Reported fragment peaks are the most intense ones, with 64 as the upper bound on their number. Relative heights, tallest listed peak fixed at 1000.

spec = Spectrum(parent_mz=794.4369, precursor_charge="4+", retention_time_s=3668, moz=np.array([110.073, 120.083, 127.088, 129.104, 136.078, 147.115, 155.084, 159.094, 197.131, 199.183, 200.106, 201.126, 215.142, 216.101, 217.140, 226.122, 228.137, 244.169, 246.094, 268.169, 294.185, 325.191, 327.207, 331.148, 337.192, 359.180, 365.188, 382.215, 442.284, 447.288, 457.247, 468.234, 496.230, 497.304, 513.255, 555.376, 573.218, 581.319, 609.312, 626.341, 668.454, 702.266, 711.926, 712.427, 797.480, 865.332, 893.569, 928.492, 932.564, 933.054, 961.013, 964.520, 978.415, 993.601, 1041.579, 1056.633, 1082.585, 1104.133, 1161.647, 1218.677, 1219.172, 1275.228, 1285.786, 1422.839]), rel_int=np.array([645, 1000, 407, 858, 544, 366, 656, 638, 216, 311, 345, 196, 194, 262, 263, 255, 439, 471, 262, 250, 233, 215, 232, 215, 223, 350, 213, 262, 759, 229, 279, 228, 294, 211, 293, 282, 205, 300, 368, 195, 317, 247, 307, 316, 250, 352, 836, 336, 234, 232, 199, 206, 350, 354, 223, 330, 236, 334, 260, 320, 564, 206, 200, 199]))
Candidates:
1) GPLNMILDDGGDLTNLIHTKYPQLLPGIR (confidence 90%)
Mods: none
Molecular formula: C142H232N38O42S
Mass error: +8.7 ppm
Share of listed intensity explained: 39%
Source protein: Adenosylhomocysteinase (AHCY, P23526)
Residues: 123-151
Organism: Homo sapiens
Measured neutral mass: 3173.718 Da
Fragment matches: 110.073 [imm H] | 127.088 [a2] | 136.078 [imm Y] | 155.084 [b2] | 268.169 [b3] | 325.191 [internal-PLN] | 359.180 [internal-LNM] | 365.188 [b4-NH3] | 382.215 [b4] | 442.284 [y4] | 447.288 [y8 2+] | 496.230 [b5-NH3] | 513.255 [b5] | 609.312 [b6-NH3] | 626.341 [b6] | 668.454 [y6] | 711.926 [y12 2+] | 712.427 [y12 2+ isotope] | 893.569 [y8] | 932.564 [y16 2+] | 1056.633 [y9] | 1285.786 [y11] | 1422.839 [y12]

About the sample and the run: The sample analysed here came from Homo sapiens. Which fragmentation method? HCD.